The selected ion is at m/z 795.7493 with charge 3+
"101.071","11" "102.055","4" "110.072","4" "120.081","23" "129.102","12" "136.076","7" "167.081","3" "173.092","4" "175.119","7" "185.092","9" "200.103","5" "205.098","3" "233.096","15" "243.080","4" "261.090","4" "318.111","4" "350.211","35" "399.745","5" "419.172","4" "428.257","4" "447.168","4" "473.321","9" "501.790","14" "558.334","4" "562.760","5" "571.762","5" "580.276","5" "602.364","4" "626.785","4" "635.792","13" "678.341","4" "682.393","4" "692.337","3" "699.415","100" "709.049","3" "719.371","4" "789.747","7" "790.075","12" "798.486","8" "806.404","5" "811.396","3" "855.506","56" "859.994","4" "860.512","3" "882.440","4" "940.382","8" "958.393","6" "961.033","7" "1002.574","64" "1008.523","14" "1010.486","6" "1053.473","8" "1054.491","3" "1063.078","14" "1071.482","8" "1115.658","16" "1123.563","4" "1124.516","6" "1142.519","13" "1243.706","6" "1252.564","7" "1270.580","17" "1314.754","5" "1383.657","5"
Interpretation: EMGFSDKYLAQIFGVPEKAVR
Assignment confidence: firm
Modified residues: none; Calculated monoisotopic mass: 2384.2199 Da; Explained intensity: 86%; Taxon: Akkermansia muciniphila; Precursor neutral mass: 2384.226 Da
Peak identities: 101.071 imm(Q) | 102.055 a1 | 120.081 imm(F) | 136.076 imm(Y) | 175.119 y1 | 200.103 int. AQ | 205.098 int. GF | 233.096 a2 | 243.080 b2-H2O | 261.090 b2 | 318.111 b3 | 350.211 y6²⁺ | 399.745 y7²⁺ | 428.257 y8²⁺ | 447.168 b4-H2O | 473.321 y4 | 501.790 y9²⁺ | 558.334 y10²⁺ | 562.760 b10-H2O²⁺ | 571.762 b10²⁺ | 602.364 y5 | 626.785 b11-H2O²⁺ | 635.792 b11²⁺ | 682.393 y6-NH3 | 692.337 b12²⁺ | 699.415 y6 | 709.049 y19³⁺ | 789.747 precursor-H2O³⁺ | 790.075 precursor-NH3³⁺ | 798.486 y7 | 855.506 y8 | 859.994 y15²⁺ | 940.382 b8-H2O | 958.393 b8 | 961.033 y17²⁺ | 1002.574 y9 | 1053.473 b9-H2O | 1063.078 y19²⁺ | 1071.482 b9 | 1115.658 y10 | 1124.516 b10-H2O | 1142.519 b10 | 1243.706 y11 | 1252.564 b11-H2O | 1270.580 b11 | 1314.754 y12 | 1383.657 b12

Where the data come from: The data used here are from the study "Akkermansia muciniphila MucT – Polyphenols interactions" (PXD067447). Taxonomy: Akkermansia muciniphila ATCC BAA-835. Digestion: trypsin. Instrument and fragmentation method: Orbitrap Exploris 480, HCD.